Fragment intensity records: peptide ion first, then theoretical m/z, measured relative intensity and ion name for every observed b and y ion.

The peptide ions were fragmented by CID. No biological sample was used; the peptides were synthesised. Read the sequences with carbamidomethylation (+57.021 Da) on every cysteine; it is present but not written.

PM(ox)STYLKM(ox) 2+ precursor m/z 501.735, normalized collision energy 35
166.0532 <490> [y1]
245.0954 <530> [b2]
285.6514 <10> [y4^2+]
294.1482 <420> [y2]
332.1275 <150> [b3]
379.6913 <20> [y6^2+]
407.2323 <240> [y3]
419.2124 <100> [b7^2+]
433.1751 <100> [b4]
453.2090 <60> [y7^2+]
570.2956 <170> [y4]
596.2385 <140> [b5]
671.3433 <200> [y5]
709.3225 <570> [b6]
758.3753 <1000> [y6]
837.4175 <710> [b7]
905.4107 <190> [y7]

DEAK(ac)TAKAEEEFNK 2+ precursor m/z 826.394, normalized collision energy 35
245.0768 <60> [b2]
261.1557 <90> [y2]
316.1139 <120> [b3]
408.2242 <270> [y3]
429.2218 <20> [b8^2+]
433.6982 <20> [y7^2+]
486.2195 <150> [b4]
497.7456 <30> [y8^2+]
533.2642 <30> [y9^2+]
537.2667 <280> [y4]
558.2644 <20> [b10^2+]
583.7880 <30> [y10^2+]
587.2672 <100> [b5]
622.7857 <130> [b11^2+]
658.3043 <140> [b6]
666.3093 <270> [y5]
668.8408 <270> [y11^2+]
696.3199 <100> [b12^2+]
704.3594 <1000> [y12^2+]
753.3414 <40> [b13^2+]
768.8807 <810> [y13^2+]
786.3992 <90> [b7]
795.3519 <410> [y6]
857.4363 <170> [b8]
866.3890 <660> [y7]
986.4789 <310> [b9]
994.4840 <420> [y8]
1065.5211 <590> [y9]
1115.5215 <290> [b10]
1166.5688 <970> [y10]
1244.5641 <330> [b11]
1336.6743 <70> [y11]
1391.6326 <150> [b12]
1407.7114 <100> [y12]
1505.6754 <200> [b13]

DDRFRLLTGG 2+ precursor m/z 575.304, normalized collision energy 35
234.1084 <20> [y3]
345.6695 <20> [b5^2+]
387.1623 <20> [b3]
402.2116 <20> [b6^2+]
458.7536 <70> [b7^2+]
460.2766 <500> [y5]
509.2774 <70> [b8^2+]
517.7907 <1000> [y9^2+]
534.2307 <20> [b4]
537.7881 <30> [b9^2+]
616.3777 <10> [y6]
690.3318 <20> [b5]
763.4461 <60> [y7]
803.4158 <30> [b6]
919.5472 <10> [y8]

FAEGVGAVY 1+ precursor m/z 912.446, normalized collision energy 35
348.1554 <20> [b3]
405.1768 <20> [b4]
504.2453 <90> [b5]
508.2766 <10> [y5]
561.2667 <40> [b6]
565.2980 <50> [y6]
632.3038 <370> [b7]
694.3406 <70> [y7]
731.3723 <1000> [b8]

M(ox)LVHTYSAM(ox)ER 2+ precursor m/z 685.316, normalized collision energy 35
261.1267 <143> [b2]
360.1952 <333> [b3]
497.2541 <428> [b4]
505.7216 <381> [y8^2+]
522.2341 <48> [y4]
555.2559 <143> [y9^2+]
598.3018 <190> [b5]
609.2661 <238> [y5]
611.7979 <95> [y10^2+]
761.3651 <95> [b6]
772.3294 <524> [y6]
873.3771 <667> [y7]
1010.4360 <1000> [y8]
1109.5044 <143> [y9]